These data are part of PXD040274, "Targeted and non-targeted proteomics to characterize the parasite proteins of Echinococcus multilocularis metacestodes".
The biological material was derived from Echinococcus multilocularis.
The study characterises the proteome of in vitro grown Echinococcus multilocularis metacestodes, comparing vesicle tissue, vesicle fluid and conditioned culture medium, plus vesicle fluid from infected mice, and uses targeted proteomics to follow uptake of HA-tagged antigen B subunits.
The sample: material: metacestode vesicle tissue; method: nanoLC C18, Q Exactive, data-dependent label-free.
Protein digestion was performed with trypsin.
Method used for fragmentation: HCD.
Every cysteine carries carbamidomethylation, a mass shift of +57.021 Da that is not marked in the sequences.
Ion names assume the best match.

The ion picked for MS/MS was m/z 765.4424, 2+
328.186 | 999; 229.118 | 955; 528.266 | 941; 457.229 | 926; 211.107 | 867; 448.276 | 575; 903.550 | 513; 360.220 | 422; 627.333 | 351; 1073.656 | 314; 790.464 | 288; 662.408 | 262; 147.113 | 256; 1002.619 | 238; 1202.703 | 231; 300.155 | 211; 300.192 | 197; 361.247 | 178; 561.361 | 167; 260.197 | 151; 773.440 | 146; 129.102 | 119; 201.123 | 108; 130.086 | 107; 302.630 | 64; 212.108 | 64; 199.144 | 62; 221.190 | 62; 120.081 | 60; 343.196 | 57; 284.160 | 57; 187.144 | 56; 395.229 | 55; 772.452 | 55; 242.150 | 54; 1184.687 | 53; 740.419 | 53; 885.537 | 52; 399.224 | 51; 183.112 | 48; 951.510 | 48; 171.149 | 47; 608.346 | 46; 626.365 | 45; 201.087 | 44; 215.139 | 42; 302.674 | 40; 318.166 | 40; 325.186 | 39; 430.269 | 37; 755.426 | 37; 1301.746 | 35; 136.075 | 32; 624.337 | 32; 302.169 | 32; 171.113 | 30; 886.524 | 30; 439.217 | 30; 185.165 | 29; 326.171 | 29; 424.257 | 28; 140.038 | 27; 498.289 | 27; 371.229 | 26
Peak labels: 147.113 (y1 +K), 260.197 (y2 +L), 361.247 (y3 +T), 448.276 (y4 +S), 561.361 (y5 +L), 662.408 (y6 +T), 790.464 (y7 +Q), 903.550 (y8 +L), 1002.619 (y9 +V), 1073.656 (y10 +A), 1202.703 (y11 +E), 229.118 (b2 +(ac)-SV), 328.186 (b3 +V), 457.229 (b4 +E), 528.266 (b5 +A), 627.333 (b6 +V), 740.419 (b7 +L), 129.102 (y1-H2O), 130.086 (y1-NH3), 430.269 (y4-H2O), 772.452 (y7-H2O), 773.440 (y7-NH3), 885.537 (y8-H2O), 886.524 (y8-NH3), 1184.687 (y11-H2O), 211.107 (b2-H2O), 439.217 (b4-H2O), 951.510 (b9-H2O), 201.123 (a2), 300.192 (a3), 171.113 (AV internal), 171.149 (VV-CO internal), 187.144 (TL-CO internal), 199.144 (VV internal), 201.087 (EA internal), 215.139 (TL internal), 242.150 (LQ internal), 284.160 (TLS-H2O internal), 300.155 (VEA internal), 302.169 (TLS internal), 325.186 (LQT-H2O internal), 343.196 (LQT internal), 399.224 (VVEA internal)
Best candidate: (ac)-SVVEAVLQTLSTLK - 0.99
Mods: acetylation on the N-terminus | Molecular formula: C68H120N16O23 | Calculated mass: 1528.8712 Da | Precursor mass error: -0.6 ppm | Intensity explained: 89% | Cleavages seen: 12 of 13 | Protein: Serine:threonine protein phosphatase 2A 65 kDa (EmuJ_001104400, A0A068YJ33) | Residues: 2-15 | Observed mass: 1528.870 Da | Residues whose order the peaks leave open: S1-V2